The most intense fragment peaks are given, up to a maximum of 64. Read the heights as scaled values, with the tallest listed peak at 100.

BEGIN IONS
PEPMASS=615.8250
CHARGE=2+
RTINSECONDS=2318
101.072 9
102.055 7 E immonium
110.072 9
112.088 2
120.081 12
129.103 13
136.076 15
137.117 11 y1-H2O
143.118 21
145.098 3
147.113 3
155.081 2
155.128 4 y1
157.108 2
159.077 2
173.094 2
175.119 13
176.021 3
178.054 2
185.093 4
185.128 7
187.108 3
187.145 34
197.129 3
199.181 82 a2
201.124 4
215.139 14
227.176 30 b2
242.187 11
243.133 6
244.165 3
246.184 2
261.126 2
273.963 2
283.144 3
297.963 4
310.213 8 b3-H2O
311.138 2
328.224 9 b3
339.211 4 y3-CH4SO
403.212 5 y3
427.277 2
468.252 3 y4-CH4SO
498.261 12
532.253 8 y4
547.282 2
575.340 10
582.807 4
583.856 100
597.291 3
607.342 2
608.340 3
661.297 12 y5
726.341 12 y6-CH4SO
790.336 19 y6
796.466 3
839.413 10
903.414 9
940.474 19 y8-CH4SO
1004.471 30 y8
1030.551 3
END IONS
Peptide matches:
1) LITLEEEM[+15.9949]TK[+8.0142] - 0.99
Formula: C46[13C]6H91N9[15N]2O20S
Matched intensity: 41%
Observed mass: 1229.635 Da

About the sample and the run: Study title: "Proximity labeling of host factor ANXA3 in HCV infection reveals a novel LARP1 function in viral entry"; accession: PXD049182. SILAC-labeled Huh7.5 cells, biotin labeling, streptavidin pull-down of mixed light/heavy lysates, SDS-PAGE and in-gel trypsin digestion; nanoAcquity C18 60 min gradient, Q Exactive DDA top15 HCD. The sample: organism: Homo sapiens; hepatitis C virus; strain: Huh7.5; material: cell lysate streptavidin pull-down; extract: biotinylated proteins, streptavidin enrichment, in-gel trypsin digest. Digest: trypsin. Instrument used: Q Exactive. Fragmentation used: HCD.